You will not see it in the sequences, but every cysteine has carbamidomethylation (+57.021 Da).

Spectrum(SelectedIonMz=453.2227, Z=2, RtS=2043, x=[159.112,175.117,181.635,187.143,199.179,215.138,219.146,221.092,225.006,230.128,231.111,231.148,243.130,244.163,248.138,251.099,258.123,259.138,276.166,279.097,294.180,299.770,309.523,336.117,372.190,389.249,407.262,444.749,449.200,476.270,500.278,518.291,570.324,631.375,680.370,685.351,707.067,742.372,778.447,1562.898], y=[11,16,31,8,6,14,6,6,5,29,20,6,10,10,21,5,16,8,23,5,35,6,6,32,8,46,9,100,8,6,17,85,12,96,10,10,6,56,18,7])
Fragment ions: 294.18 y2 | 407.26 y3 | 570.32 y4 | 685.35 y5 | 742.37 y6 | 221.09 b2 | 336.12 b3 | 276.17 y2-H2O
Proposed sequence: YGDYLFK
Probability correct: 99%
Not ruled out: none in contention
Modified residues: none
Monoisotopic mass: 904.4331 Da
Intensity explained: 22%
Bonds covered: 5 of 6
From protein: E3 ubiquitin-protein ligase PEP5 (PEP5, P12868)
Location: 389-395
Organism: Saccharomyces cerevisiae
Neutral mass: 904.431 Da
Residues whose order the peaks leave open: F6-K7

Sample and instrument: Species sampled: Saccharomyces cerevisiae. Sample conditions: strain: BY4741; material: isolated vacuoles; genotype: vps35 deletion; time: stationary phase. Proteolytic enzyme: trypsin. Mass spectrometer Orbitrap Eclipse, fragmentation HCD.